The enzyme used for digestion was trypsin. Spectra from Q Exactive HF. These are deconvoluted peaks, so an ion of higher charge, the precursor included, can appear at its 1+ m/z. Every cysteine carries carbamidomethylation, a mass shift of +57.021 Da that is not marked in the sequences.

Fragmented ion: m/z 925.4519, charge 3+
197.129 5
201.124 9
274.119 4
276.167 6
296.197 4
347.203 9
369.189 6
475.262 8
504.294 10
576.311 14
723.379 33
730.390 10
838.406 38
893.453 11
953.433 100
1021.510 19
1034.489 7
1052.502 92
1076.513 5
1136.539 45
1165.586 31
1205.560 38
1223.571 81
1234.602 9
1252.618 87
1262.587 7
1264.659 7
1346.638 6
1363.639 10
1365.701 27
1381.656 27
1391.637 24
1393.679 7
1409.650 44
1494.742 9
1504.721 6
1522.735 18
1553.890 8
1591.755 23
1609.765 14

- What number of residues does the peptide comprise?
  23 amino acid residues.

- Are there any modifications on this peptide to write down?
  Negative.

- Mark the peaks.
  y2	276.167
y3	347.203
y4	475.262
y5	576.311
y6	723.379
y7	838.406
y8	953.433
y9	1052.502
y10	1165.586
y11	1252.618
y12	1365.701
b4	504.294
b6	730.390
b7	893.453
b8	1021.510
b9	1136.539
b10	1223.571
b11	1409.650
b12	1522.735
b13	1609.765
y9-H2O	1034.489
y11-H2O	1234.602
b10-H2O	1205.560
b11-H2O	1391.637
b12-H2O	1504.721
b13-H2O	1591.755
a11	1381.656
a12	1494.742
internal TV	201.124
internal SW	274.119

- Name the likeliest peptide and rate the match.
  1. FTVRPEYQDSWLSLVDDFTQATR	confident, 99%